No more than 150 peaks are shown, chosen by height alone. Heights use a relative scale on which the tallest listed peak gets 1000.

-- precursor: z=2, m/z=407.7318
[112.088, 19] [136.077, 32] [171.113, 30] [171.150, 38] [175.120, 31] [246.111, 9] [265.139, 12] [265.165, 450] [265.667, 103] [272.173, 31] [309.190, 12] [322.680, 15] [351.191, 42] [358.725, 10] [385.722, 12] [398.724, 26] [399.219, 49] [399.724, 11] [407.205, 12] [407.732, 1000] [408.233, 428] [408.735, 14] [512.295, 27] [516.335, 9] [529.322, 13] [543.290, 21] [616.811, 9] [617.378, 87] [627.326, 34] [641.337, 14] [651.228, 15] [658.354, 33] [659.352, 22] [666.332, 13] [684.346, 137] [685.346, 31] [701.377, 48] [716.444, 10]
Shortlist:
- LGDTRPR (0.95)
Formula: C33H59N13O11
Error: +4.1 ppm
Bonds covered: 5 of 6
Order taken from the database: T4-R5
Fragment annotation: 175.120 y_1 +R, 272.173 y_2 +P, 529.322 y_4 +TR, 265.165 y_4^2, 322.680 y_5^2 +D, 701.377 y_6 +G, 351.191 y_6^2, 171.113 b_2 +LG, 543.290 b_5 +DTR, 512.295 y_4-NH3, 627.326 y_5-NH3, 684.346 y_6-NH3, 398.724 precursor-H2O^2, 399.219 precursor-NH3^2, 407.732 precursor^2, 112.088 imm(R-NH3), 265.667 y_4^2+i, 399.724 precursor-NH3^2+i, 408.233 precursor^2+i, 408.735 precursor^2+2i, 685.346 y_6-NH3+i

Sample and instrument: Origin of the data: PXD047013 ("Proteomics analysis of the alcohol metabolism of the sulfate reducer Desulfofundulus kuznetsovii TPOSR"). The sample under study is from Desulfofundulus sp. TPOSR. Recorded for this sample: strain: TPOSR (DSM 110707); genome: GCF_011393055.1; material: cells; treatment: lactate (20 mM) as electron donor; time: mid-exponential phase. Digestion was done with trypsin. Fragmentation: HCD; instrument: Orbitrap Exploris 480.